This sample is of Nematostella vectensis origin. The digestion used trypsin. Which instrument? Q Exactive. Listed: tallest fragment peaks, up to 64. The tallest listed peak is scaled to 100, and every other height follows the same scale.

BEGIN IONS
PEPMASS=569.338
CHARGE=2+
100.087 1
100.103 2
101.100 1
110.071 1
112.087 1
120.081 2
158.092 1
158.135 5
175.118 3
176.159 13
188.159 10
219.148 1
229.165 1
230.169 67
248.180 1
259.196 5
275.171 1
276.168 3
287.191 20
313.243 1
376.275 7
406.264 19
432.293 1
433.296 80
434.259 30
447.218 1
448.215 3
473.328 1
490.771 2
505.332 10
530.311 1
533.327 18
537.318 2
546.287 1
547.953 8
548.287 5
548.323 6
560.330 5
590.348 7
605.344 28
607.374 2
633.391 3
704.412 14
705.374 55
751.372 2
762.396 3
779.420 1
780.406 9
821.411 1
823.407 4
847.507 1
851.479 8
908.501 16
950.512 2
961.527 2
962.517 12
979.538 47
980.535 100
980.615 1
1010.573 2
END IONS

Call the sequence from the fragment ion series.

The precursor at m/z 569.338, charge 2+, has a neutral mass of 1136.661 Da.

y series read C-terminus first; origin at water plus a proton (19.018):
y1 376.275: +357.257 = K(+229.16)
y2 433.296: +57.021 = G
y3 548.323: +115.027 = D
y4 605.344: +57.021 = G
y5 704.412: +99.068 = V
y6 851.479: +147.067 = F
Subtracting the last y ion from MH+: 286.19 = G with the terminal +229.16

b ladder, read from the N-terminal end, beginning with a proton (1.007):
b1 287.191: +286.184 = G with the terminal +229.16
b2 434.259: +147.068 = F
b3 533.327: +99.068 = V
b4 590.348: +57.021 = G
b5 705.374: +115.026 = D
b6 762.396: +57.022 = G
Subtracting water and the last b ion from MH+: 357.26 = K(+229.16)

Matched to [TMT6plex]-GFVGDGK[TMT6plex], 1136.660 Da calc.

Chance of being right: 99%
Ions assigned:
* 120.081 = immonium F
* 230.169 = intact tag
* 259.196 = a1
* 287.191 = b1
* 376.275 = y1
* 406.264 = a2
* 433.296 = y2
* 434.259 = b2
* 505.332 = a3
* 530.311 = y3-18
* 533.327 = b3
* 548.323 = y3
* 560.330 = parent-18^2+
* 590.348 = b4
* 605.344 = y4
* 704.412 = y5
* 705.374 = b5
* 762.396 = b6
* 851.479 = y6